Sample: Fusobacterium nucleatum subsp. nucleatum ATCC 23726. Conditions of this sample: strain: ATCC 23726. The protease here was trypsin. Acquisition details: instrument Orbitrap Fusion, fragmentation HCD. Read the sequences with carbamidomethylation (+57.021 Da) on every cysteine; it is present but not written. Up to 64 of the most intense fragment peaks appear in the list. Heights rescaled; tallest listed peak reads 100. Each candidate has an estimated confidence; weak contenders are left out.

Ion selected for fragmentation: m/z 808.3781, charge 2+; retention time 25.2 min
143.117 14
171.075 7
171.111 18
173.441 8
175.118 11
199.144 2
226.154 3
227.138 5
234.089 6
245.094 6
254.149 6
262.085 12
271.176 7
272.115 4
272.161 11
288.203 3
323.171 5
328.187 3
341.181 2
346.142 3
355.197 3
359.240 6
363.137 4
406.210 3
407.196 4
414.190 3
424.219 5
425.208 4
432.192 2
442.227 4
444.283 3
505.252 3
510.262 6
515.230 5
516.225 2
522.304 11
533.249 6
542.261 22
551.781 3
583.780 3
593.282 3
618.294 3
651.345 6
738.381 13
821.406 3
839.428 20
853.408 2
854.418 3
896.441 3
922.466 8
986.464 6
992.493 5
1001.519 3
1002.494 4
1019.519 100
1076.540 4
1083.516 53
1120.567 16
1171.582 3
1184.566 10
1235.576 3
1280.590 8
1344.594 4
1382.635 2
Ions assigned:
143.12,a2
171.11,b2
175.12,y1
234.09,int TC-CO
245.09,int PM[+15.9949]
254.15,b3-H2O
262.09,int TC
271.18,y2-NH3
272.16,b3
288.20,y2
346.14,int TPM[+15.9949]
359.24,y3
363.14,int TCT
432.19,b4
510.26,y9-CH4SO^2+
515.23,b5-H2O
522.30,y4
542.26,y9^2+
583.78,y10-H2O^2+
651.35,y5
738.38,y6
839.43,y7
922.47,y8-CH4SO
986.46,y8
1019.52,y9-CH4SO
1083.52,y9
1120.57,y10-CH4SO
1184.57,y10
1280.59,y11-CH4SO
1344.59,y11
Assignment: GLTCTPM[+15.9949]TSEYAIR
Estimated probability: 95%
Other contenders: none
Modifications: oxidation on M7
Explained intensity: 77%
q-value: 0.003
Organism: Fusobacterium nucleatum